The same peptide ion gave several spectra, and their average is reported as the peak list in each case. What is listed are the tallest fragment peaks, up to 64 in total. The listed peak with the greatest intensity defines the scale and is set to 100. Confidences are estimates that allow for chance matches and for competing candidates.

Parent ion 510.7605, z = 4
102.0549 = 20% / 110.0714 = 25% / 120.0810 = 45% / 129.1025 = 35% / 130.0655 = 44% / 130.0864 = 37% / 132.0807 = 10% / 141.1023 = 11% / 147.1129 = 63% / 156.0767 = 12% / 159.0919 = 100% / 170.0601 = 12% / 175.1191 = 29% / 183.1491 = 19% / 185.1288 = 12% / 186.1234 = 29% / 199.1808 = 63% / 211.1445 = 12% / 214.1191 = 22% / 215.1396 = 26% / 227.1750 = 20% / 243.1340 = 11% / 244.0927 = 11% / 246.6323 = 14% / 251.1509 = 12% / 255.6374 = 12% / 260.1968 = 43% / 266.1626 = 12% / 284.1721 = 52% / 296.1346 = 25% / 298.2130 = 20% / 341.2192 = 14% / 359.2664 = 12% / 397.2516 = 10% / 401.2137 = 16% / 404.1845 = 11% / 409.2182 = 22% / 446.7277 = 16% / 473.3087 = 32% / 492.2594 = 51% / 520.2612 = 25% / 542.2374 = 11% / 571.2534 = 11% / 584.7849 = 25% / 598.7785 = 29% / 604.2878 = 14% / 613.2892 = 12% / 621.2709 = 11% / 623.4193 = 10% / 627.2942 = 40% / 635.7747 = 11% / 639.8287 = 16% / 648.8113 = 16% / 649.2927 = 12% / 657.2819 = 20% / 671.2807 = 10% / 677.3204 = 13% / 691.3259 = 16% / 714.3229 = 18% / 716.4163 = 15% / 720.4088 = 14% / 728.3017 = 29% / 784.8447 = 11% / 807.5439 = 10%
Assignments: y1 = 147.1129, y2 = 260.1968, y3 = 359.2664, y4 = 473.3087, y6 = 716.4163, b2 = 227.1750, b3 = 341.2192, y1-H2O = 129.1025, y1-NH3 = 130.0864, a2 = 199.1808, imm. E = 102.0549, imm. F = 120.0810, imm. W = 159.0919
Interpretation: IINELEGIFEGAGWNVIK with a potassium ion in place of a proton (+37.956 Da); the site is not settled
Match probability: 0.90
Source protein: Pyruvate dehydrogenase E1 component (aceE, P0AFG8)

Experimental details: The sample was taken from Escherichia coli. Fragmentation was done with HCD.